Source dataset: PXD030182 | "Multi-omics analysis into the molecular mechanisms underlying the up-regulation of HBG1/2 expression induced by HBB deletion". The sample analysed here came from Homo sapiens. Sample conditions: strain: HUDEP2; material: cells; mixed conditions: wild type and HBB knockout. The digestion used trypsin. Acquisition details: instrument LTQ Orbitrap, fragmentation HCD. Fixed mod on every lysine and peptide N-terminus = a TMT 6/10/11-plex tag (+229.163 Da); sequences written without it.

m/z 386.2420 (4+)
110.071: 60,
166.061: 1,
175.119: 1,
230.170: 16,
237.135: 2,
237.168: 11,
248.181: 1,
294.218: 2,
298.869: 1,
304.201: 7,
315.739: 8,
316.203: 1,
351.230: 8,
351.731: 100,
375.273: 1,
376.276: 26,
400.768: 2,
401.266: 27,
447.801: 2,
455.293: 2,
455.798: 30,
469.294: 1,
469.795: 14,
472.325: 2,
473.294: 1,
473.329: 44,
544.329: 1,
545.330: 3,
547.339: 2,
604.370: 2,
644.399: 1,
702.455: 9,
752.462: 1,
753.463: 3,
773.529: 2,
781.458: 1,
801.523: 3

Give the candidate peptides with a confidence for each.
KDVHMPK - firm, 99%

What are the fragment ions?
110.071 imm. H, 230.170 intact tag, 237.135 VH internal, 237.168 y2(2+), 294.218 b1(2+), 351.731 b2(2+), 376.276 y1, 401.266 b3(2+), 469.795 b4(2+), 473.329 y2, 604.370 y3, 702.455 b2, 773.529 a3, 801.523 b3

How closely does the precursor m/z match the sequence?
Using the theoretical m/z of 386.2415, one obtains an error of +1.4 ppm.

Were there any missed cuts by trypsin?
1 missed, following K1.